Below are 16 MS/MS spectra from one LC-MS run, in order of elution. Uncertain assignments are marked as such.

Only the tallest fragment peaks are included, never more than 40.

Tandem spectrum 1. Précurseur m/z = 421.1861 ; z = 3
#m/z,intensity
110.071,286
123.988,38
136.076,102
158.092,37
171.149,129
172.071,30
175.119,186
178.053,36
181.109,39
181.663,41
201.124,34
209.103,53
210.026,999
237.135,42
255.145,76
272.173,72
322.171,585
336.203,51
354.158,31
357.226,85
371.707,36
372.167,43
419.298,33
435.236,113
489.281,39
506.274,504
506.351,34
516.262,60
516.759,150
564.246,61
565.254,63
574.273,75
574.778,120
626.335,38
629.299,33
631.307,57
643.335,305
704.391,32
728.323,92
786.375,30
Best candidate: EC(cam)SVC(cam)HTVNR
Posterior probability: 0.65
Ions assigned: 175.119 y1, 489.281 y4, 626.335 y5, 786.375 y6, 158.092 y1-17, 110.071 immonium H
Likely also present: VVHAYPR, charge 2, m/z 421.24; its peaks: 272.173 y2, 336.203 b3, 435.236 y3, 506.274 y4, 643.335 y5

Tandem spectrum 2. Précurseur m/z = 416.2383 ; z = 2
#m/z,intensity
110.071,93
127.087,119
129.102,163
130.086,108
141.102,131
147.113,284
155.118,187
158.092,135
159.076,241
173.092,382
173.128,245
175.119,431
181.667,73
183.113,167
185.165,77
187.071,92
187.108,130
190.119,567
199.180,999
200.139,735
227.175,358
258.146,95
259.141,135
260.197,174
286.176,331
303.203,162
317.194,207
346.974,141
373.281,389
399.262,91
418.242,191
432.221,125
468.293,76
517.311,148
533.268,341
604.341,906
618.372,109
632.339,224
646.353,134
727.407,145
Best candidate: NISVAATR
Posterior probability: 0.85
Precursor error: +1.2 ppm
Bonds covered: 4 of 7
Taxon: Mycobacterium tuberculosis
Ions assigned: 175.119 y1, 418.242 y4, 517.311 y5, 604.341 y6, 158.092 y1-17, 259.141 y2-17, 200.139 a2, 258.146 SVA internal
Likely also present: DALTDAAR, charge 2, m/z 416.71; its peaks: 187.071 b2, 317.194 y3, 432.221 y4, 533.268 y5, 646.353 y6

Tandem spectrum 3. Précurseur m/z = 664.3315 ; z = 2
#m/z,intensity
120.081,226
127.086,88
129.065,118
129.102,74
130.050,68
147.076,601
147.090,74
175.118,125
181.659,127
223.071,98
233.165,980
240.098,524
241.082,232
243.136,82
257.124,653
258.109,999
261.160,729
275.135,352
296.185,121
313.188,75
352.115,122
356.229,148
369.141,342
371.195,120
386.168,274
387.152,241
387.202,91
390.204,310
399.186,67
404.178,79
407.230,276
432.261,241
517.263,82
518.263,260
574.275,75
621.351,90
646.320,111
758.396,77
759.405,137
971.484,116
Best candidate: unknown

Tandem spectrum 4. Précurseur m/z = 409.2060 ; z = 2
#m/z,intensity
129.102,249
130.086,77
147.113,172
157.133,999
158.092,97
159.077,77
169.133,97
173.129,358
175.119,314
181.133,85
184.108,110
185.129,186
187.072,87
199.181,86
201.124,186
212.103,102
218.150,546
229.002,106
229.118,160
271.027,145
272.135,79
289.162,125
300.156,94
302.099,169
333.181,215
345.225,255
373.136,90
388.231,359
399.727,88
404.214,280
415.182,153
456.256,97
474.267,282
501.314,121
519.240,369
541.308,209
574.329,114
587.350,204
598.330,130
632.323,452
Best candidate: unassigned

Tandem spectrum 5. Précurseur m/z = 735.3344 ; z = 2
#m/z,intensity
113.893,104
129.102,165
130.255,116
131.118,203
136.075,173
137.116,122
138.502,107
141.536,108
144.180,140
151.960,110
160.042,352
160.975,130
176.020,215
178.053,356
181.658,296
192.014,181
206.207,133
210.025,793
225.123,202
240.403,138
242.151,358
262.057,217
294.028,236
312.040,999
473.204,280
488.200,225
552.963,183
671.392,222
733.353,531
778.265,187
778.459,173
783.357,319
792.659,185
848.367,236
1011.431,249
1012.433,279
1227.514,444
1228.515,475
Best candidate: unassigned

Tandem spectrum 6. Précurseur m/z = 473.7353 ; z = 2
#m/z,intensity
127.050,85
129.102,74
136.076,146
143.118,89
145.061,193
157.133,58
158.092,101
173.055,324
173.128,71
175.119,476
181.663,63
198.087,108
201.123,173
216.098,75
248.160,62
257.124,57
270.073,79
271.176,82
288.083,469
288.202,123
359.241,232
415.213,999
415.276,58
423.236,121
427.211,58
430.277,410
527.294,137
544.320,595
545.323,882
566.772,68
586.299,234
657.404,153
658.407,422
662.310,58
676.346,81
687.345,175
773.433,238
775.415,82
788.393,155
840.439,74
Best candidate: GTTTYTFR
Posterior probability: 0.95
Precursor error: +0.5 ppm
Bonds covered: 5 of 7
Taxon: Mycobacterium tuberculosis
Ions assigned: 175.119 y1, 423.236 y3, 586.299 y4, 687.345 y5, 788.393 y6, 158.092 y1-17, 136.076 immonium Y
Likely also present: DGDLNAAIR, charge 2, m/z 472.74; its peaks: 173.055 b2, 288.083 b3, 288.202 y2, 359.241 y3, 430.277 y4, 544.320 y5, 657.404 y6

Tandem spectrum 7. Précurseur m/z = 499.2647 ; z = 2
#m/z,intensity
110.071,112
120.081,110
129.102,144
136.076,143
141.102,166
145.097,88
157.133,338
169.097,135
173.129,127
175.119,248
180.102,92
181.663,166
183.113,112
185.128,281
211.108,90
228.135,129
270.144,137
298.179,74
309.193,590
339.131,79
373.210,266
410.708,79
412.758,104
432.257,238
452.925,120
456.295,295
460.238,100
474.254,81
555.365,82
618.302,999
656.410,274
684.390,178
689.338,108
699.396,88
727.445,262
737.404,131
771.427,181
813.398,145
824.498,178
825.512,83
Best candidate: unassigned
Some peaks fit a peptide that may have been co-isolated: TAPATVPLAR, charge 2, m/z 498.80; its peaks: 175.119 y1, 270.144 b3, 456.295 y4, 555.365 y5, 656.410 y6, 727.445 y7, 824.498 y8

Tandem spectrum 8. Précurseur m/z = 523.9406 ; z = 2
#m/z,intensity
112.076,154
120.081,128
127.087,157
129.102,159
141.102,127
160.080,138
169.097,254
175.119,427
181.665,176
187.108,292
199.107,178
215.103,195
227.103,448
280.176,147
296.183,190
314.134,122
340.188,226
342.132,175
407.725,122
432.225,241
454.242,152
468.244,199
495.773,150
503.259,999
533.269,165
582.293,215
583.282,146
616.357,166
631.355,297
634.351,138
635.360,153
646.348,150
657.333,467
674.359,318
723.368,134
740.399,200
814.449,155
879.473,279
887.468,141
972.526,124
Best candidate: no confident match

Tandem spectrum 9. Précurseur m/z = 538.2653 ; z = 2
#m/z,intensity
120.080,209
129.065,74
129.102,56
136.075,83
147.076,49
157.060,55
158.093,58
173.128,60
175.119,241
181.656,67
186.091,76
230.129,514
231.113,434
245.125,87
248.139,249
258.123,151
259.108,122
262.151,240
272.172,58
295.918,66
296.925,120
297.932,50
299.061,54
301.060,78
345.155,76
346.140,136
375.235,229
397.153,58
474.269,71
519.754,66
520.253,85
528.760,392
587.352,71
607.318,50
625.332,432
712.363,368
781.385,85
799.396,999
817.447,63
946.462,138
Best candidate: QFSSSYLSR at M+1
Posterior probability: 0.90
Bonds covered: 7 of 8
Ions assigned: 175.119 y1, 262.151 y2, 375.235 y3, 625.332 y5, 712.363 y6, 799.396 y7, 946.462 y8, 158.093 y1-17, 245.125 y2-17, 607.318 y5-18, 781.385 y7-18, 258.123 b2-18, 259.108 b2-17, 345.155 b3-18, 346.140 b3-17, 248.139 a2, 528.760 prec-18^2+, 120.080 immonium F, 136.075 immonium Y

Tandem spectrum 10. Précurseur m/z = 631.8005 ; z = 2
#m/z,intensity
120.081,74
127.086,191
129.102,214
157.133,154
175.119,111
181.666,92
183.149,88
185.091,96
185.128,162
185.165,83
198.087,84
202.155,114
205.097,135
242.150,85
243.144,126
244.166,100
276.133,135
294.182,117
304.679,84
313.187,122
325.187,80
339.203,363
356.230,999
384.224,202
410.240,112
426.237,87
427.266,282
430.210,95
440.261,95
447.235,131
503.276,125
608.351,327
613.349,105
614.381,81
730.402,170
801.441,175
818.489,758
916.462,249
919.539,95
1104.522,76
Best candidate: GTGMDAVQWAAR
Posterior probability: 0.90
Precursor error: -0.7 ppm
Bonds covered: 6 of 11
Taxon: Mycobacterium tuberculosis
Ions assigned: 175.119 y1, 503.276 y4, 730.402 y6, 801.441 y7, 916.462 y8, 1104.522 y10, 198.087 b3-18
Likely also present: GALTTPLPAPPAR, charge 2, m/z 631.37; its peaks: 242.150 b3, 440.261 y4, 608.351 y6, 818.489 y8, 919.539 y9

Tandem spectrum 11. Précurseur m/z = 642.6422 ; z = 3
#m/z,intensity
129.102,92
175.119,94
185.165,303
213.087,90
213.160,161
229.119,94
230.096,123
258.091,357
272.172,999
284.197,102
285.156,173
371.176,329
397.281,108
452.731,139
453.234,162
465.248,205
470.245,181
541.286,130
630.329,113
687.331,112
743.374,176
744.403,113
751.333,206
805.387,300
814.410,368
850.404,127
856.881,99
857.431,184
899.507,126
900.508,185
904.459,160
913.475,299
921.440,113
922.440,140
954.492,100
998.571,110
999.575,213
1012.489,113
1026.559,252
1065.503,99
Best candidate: EPWAHGAISTAQWC(cam)GVR
Posterior probability: 0.35
Ions assigned: 175.119 y1, 805.387 y6, 850.404 y15^2+
Likely also present: HVEVPDQVVAVGDDAM(ox)VK, charge 3, m/z 641.99; its peaks: 465.248 b4, 751.333 y7, 904.459 b8, 921.440 y9

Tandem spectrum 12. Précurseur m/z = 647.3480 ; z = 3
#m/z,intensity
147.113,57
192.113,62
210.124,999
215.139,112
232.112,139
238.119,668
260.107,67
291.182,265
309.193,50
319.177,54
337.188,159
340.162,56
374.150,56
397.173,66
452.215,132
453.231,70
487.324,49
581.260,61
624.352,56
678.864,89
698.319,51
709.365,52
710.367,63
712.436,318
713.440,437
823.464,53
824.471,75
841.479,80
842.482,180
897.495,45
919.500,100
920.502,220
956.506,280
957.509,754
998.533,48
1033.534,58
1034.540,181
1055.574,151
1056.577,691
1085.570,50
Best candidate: none found

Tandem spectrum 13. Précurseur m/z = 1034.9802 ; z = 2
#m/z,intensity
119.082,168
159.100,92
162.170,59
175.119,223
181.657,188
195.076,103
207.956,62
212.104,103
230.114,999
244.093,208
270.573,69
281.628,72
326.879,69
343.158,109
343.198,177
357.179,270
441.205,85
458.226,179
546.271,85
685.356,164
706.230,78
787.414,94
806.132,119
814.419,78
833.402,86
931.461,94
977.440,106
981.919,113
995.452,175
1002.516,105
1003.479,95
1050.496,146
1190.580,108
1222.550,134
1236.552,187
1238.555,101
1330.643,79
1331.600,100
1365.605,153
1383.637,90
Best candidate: none found

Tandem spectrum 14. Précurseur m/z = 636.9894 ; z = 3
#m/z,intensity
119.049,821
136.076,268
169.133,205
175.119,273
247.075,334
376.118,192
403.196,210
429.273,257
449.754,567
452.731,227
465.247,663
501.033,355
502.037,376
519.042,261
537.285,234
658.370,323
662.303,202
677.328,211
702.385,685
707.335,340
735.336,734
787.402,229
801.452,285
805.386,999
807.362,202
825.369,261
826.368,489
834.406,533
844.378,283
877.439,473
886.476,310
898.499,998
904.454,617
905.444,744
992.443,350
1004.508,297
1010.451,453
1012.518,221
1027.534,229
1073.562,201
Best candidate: unknown
Some peaks fit a peptide that may have been co-isolated: HVEVPDQVVAVGDDAMVK, charge 3, m/z 636.66; its peaks: 465.247 b4, 677.328 b6, 735.336 y7, 805.386 b7, 834.406 y8, 904.454 b8, 905.444 y9, 1004.508 y10

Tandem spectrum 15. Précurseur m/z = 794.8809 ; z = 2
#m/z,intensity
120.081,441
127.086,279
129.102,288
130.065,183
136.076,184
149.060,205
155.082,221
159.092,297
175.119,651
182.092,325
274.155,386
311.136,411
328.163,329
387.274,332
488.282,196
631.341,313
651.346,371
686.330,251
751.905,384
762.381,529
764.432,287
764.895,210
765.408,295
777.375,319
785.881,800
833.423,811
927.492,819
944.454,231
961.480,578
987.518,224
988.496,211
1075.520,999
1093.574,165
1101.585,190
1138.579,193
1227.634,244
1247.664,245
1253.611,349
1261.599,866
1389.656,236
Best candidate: not identified

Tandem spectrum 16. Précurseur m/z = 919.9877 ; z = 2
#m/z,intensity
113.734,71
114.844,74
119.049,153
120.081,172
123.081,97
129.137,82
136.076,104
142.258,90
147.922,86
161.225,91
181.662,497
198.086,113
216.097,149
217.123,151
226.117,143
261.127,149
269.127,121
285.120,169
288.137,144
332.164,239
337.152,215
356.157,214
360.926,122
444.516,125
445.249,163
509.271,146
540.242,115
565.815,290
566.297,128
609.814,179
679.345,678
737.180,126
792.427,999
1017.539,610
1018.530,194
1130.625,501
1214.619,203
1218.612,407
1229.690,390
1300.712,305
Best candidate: no confident match

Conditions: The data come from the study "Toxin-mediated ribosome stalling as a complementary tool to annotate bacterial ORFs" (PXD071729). This one is from Mycobacterium tuberculosis H37Rv. Proteins were proteolysed with trypsin. Instrument of acquisition: Orbitrap Eclipse.